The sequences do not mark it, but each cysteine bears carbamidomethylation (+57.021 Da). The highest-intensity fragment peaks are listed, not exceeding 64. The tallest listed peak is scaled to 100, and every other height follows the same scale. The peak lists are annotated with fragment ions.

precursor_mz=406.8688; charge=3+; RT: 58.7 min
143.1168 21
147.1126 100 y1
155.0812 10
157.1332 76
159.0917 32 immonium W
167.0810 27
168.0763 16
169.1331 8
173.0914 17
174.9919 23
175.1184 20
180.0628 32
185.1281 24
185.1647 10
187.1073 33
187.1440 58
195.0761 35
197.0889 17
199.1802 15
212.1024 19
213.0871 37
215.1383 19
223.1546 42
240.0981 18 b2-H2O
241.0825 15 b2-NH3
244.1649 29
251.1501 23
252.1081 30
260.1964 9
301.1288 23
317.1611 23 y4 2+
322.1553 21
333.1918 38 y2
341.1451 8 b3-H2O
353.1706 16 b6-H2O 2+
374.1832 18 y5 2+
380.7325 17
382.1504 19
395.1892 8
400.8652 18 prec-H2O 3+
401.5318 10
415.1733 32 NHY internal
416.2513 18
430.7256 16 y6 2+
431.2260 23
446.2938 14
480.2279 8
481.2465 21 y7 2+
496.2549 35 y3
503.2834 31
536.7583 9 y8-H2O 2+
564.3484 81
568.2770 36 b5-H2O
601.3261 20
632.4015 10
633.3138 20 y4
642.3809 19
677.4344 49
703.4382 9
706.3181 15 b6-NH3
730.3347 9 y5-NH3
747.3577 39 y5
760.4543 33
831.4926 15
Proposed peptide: QETLNHYWK [99%]
Mods: none
Formula: C56H79N15O16
Calculated monoisotopic mass: 1217.5829 Da
Bond coverage: 7 of 8
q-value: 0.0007
Protein: N-succinylglutamate 5-semialdehyde dehydrogenase (B9G79_17635, A0A1Z3NCT5)

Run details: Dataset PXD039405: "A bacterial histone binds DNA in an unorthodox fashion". Experimental condition: organism: Bdellovibrio bacteriovorus; material: cells; extract: whole cell extract; method: Q Exactive, HCD, 120 min gradient. Enzyme used for proteolysis: trypsin. Fragmentation used: HCD.